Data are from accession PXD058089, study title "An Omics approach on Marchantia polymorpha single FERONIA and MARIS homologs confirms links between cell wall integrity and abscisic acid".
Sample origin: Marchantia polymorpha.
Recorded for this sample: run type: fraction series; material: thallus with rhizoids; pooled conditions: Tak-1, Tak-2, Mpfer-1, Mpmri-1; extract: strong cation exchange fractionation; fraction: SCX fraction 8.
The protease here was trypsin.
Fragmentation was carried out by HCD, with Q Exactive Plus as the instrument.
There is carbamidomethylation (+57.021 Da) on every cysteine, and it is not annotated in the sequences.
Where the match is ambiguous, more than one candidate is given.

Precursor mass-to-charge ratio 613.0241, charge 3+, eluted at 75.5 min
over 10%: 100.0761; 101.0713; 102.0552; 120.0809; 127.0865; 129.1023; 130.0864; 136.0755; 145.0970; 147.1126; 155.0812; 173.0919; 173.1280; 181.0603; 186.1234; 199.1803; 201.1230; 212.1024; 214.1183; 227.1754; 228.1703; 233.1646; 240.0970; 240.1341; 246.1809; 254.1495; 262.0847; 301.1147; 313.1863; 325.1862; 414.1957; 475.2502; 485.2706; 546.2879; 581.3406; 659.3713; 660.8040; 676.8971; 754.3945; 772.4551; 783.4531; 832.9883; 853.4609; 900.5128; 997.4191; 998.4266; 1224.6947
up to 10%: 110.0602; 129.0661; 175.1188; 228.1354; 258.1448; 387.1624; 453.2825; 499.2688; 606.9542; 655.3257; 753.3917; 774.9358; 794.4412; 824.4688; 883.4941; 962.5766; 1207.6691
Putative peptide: ATVNVKPNLQIIANDVK (99%)
Mods: none
Intensity explained: 73%
Backbone bonds with an ion: 12 of 16
Observed mass: 1836.050 Da
Residues whose order the peaks leave open: A1-T2, N4-V5, P7-N8, N14-D15
Peak labels: 147.1126 y1 +K, 246.1809 y2 +V, 475.2502 y4 +ND, 546.2879 y5 +A, 659.3713 y6 +I, 772.4551 y7 +I, 900.5128 y8 +Q, 1224.6947 y11 +PNL, 676.8971 y12++ +K, 783.4531 y14++ +NV, 832.9883 y15++ +V, 173.0919 b2 +AT, 485.2706 b5 +VNV, 824.4688 b8 +KPN, 129.1023 y1-H2O, 130.0864 y1-NH3, 228.1703 y2-H2O, 883.4941 y8-NH3, 1207.6691 y11-NH3, 774.9358 y14-NH3++, 155.0812 b2-H2O, 254.1495 b3-H2O, 145.0970 a2, 173.1280 internal TV-CO, 186.1234 internal VN-CO, 199.1803 internal II-CO, 201.1230 internal TV, 212.1024 internal PN, 214.1183 internal VN, 227.1754 internal II, 228.1354 internal NL, 301.1147 internal AND, 313.1863 internal VNV, 325.1862 internal PNL, 414.1957 internal IAND, 453.2825 internal KPNL, 101.0713 imm. Q